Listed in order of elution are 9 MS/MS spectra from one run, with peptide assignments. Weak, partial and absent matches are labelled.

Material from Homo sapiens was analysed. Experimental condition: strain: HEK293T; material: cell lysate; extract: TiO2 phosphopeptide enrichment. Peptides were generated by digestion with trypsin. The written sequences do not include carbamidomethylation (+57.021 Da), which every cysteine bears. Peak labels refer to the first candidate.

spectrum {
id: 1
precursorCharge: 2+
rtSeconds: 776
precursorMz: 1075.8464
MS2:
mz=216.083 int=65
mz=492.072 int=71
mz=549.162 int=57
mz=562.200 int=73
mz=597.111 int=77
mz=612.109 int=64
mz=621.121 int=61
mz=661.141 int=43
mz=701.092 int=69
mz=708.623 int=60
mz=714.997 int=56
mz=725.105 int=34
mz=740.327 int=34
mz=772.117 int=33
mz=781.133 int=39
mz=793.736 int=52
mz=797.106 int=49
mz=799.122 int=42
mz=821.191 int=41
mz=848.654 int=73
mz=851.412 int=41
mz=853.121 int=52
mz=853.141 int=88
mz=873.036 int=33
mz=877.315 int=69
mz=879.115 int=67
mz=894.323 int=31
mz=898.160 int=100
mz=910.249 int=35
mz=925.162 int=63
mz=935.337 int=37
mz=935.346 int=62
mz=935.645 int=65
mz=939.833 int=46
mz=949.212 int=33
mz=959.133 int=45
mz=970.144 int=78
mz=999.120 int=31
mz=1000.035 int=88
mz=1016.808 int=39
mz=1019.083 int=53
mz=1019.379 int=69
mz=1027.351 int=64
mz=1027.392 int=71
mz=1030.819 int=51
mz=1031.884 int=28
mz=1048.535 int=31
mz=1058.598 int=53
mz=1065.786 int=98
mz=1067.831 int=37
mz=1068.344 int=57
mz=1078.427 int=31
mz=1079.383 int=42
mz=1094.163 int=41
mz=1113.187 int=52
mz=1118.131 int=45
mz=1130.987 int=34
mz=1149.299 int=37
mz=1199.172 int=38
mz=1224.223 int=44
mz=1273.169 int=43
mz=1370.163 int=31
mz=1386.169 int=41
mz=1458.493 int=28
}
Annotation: none
Possible sequences: no peptide assigned

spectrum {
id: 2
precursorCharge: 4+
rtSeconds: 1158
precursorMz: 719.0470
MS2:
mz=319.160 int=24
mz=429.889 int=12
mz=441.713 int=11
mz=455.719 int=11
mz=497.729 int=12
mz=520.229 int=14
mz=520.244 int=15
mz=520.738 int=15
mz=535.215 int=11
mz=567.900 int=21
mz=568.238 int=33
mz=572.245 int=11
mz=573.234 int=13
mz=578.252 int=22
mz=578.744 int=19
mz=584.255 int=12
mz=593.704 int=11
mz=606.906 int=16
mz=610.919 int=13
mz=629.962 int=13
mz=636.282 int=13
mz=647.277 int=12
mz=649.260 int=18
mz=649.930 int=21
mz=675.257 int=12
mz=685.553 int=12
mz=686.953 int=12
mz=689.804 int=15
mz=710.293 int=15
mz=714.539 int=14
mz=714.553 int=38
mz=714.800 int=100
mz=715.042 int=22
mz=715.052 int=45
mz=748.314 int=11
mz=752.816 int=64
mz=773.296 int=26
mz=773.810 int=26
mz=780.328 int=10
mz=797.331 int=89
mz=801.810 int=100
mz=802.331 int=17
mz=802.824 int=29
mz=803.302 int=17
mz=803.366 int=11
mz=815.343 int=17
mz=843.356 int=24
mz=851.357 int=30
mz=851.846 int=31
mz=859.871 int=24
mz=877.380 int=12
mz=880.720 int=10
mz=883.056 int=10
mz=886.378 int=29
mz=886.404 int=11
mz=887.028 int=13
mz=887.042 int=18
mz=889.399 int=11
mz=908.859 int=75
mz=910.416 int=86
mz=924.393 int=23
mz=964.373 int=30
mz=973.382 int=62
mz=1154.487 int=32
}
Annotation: none
Possible sequences: none found

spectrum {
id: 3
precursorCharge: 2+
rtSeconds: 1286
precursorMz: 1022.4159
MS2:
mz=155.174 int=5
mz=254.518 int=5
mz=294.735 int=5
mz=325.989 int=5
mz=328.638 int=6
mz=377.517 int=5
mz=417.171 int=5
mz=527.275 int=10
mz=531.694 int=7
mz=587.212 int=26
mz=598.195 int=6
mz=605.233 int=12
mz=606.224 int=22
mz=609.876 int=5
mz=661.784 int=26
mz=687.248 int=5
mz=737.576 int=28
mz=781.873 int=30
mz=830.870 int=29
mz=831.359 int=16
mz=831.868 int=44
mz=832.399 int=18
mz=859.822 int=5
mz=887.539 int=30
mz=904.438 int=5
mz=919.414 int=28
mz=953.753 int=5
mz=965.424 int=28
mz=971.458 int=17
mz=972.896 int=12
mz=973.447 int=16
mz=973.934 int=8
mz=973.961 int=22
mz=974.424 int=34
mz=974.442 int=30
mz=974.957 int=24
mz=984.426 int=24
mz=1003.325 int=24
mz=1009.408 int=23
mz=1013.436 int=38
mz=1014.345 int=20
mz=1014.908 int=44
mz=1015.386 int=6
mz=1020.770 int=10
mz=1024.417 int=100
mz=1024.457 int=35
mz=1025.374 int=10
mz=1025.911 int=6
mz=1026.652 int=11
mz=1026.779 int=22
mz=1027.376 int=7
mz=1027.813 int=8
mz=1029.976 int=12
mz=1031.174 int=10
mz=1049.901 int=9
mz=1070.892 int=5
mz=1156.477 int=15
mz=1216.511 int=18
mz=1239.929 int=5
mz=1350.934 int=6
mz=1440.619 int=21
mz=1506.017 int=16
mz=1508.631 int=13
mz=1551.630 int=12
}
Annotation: none
Possible sequences: unknown

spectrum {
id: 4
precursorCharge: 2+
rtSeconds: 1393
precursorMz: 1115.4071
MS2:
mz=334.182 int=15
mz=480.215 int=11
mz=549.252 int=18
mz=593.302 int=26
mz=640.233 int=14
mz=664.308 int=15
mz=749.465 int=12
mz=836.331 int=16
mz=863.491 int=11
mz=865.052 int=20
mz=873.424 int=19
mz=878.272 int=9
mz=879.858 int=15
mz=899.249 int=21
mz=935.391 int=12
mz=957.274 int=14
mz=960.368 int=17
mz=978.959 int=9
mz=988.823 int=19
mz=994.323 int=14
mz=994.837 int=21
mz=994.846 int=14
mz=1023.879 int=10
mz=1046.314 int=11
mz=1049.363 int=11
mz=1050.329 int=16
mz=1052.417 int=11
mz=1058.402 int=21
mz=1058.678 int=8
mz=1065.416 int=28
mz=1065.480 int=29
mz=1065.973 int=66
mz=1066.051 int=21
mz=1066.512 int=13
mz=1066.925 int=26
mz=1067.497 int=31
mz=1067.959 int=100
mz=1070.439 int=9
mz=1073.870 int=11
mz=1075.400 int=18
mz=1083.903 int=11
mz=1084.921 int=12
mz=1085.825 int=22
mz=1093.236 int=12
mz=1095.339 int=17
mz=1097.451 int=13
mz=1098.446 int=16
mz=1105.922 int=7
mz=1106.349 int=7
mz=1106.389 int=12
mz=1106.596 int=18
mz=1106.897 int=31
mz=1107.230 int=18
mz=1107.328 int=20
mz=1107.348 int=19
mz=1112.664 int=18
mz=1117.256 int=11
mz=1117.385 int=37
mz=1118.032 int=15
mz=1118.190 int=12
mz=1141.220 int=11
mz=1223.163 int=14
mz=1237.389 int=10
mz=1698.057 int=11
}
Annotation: none
Possible sequences: unknown

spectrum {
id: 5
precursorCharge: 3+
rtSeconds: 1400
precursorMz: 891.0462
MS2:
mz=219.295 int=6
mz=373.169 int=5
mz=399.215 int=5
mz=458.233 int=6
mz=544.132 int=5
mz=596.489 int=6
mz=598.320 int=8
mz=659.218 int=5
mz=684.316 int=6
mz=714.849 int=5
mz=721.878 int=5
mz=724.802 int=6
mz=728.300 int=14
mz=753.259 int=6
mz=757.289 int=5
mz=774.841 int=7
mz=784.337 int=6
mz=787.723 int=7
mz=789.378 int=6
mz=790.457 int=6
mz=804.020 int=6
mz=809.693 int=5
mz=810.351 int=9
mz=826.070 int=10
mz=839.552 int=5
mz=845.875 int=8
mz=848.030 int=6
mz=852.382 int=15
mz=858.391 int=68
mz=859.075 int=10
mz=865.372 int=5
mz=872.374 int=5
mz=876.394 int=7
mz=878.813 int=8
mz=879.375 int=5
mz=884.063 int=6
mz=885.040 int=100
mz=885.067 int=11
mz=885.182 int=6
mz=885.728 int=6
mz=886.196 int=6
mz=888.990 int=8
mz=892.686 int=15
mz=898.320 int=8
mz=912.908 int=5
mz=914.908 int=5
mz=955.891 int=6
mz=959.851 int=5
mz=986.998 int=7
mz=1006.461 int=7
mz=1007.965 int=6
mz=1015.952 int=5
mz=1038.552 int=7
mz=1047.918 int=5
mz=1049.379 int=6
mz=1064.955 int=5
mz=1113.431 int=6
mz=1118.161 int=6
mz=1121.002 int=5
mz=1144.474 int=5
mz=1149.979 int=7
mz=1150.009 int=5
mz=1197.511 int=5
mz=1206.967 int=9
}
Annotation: none
Possible sequences: no confident match

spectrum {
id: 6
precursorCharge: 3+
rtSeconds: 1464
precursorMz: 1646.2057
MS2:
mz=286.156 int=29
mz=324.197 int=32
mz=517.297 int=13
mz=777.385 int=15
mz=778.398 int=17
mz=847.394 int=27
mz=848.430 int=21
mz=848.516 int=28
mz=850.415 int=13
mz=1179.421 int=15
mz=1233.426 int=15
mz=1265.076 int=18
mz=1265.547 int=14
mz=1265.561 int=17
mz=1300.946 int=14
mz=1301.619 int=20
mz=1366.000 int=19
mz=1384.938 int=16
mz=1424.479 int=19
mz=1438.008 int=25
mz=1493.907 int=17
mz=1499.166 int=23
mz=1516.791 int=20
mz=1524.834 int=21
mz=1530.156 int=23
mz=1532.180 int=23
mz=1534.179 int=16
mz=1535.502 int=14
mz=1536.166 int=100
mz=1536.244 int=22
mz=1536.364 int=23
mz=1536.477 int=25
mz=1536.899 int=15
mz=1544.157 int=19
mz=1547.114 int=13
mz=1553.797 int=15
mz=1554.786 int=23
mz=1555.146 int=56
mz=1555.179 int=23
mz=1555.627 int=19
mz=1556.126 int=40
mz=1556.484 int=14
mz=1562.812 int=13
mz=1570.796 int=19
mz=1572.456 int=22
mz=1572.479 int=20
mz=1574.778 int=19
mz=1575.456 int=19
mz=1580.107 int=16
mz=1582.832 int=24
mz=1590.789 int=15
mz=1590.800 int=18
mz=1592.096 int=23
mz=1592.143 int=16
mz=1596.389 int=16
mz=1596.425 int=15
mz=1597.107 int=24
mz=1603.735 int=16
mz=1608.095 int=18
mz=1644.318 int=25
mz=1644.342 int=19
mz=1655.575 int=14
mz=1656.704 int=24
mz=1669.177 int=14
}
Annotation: none
Possible sequences: no peptide assigned

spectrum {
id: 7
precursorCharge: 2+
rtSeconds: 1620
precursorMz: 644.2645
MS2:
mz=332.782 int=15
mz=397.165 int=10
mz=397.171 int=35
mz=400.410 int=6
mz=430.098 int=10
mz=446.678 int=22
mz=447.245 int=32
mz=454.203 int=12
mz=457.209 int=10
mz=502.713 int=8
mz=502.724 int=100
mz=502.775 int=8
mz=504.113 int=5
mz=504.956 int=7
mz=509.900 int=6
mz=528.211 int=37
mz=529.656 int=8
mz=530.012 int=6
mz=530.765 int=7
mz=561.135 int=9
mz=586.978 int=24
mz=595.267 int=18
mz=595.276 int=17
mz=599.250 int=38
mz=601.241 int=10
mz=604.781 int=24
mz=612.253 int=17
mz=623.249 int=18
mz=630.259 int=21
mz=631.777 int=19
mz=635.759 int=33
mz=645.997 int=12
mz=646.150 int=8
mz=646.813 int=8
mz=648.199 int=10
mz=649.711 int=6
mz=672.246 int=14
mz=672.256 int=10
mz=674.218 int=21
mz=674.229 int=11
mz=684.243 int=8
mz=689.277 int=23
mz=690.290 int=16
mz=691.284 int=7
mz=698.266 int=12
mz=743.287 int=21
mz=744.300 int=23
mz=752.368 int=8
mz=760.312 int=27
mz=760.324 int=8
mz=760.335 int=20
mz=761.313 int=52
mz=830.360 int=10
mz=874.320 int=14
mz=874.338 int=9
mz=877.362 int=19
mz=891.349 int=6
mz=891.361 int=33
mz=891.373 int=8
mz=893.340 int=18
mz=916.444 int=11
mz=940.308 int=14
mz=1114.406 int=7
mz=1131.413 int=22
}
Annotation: none
Possible sequences: unassigned

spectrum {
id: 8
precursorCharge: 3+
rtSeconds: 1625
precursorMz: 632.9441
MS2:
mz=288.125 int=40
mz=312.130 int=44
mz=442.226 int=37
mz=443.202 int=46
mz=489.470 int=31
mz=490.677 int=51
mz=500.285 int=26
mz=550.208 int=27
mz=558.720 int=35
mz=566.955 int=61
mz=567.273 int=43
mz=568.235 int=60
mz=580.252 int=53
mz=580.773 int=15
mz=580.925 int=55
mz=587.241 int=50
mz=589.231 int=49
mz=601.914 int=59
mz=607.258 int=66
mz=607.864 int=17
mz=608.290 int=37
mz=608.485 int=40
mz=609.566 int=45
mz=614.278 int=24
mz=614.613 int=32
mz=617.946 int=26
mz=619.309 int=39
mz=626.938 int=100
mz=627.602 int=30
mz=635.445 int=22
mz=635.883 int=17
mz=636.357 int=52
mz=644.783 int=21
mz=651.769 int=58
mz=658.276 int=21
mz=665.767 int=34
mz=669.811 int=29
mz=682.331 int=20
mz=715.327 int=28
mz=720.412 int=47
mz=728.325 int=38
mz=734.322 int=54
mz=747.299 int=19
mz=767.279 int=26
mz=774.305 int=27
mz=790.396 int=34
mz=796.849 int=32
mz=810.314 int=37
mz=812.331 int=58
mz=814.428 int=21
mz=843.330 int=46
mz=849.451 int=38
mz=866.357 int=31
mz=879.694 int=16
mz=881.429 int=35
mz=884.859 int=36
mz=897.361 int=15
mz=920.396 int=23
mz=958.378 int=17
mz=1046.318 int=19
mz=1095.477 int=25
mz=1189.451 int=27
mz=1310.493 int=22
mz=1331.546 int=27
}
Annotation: y14^3+ = 580.252, y15^2+ +T = 920.396, b4 = 443.202, b10^2+ = 558.720, b12^2+ +VD = 665.767, b13^2+ +Y = 747.299, b7-NH3 = 812.331, b10-NH3^2+ = 550.208, precursor-H2O^3+ = 626.938
Possible sequences:
* GTFHDDRDDGVDYWAK (very likely)
Mass error: +1.6 ppm; Share of listed intensity explained: 17%

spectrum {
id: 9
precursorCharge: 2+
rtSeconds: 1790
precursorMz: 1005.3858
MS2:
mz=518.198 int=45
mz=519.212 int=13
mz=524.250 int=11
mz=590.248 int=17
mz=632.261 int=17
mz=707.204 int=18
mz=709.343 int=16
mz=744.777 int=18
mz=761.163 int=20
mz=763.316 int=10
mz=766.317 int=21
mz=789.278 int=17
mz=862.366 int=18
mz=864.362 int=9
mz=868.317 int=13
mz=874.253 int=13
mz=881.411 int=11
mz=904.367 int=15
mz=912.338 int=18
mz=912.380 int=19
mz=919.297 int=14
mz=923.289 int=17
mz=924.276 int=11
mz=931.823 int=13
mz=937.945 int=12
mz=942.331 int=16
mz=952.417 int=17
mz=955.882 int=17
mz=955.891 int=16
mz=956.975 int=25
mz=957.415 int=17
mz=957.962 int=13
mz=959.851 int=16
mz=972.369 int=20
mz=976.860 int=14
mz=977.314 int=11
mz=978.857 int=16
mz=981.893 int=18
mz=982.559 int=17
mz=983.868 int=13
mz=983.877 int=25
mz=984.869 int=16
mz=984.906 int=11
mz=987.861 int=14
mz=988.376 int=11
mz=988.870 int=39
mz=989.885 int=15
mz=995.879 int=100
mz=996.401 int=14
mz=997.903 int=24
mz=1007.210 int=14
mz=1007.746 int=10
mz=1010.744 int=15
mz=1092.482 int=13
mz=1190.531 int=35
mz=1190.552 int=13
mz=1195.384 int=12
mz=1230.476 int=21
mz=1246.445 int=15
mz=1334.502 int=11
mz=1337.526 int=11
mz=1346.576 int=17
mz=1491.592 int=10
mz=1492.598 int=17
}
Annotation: y7 = 988.376, b6 = 862.366
Possible sequences:
* [-17.0265]-QQWYLCCDT[+79.9663]QM[+15.9949]ELR (long shot)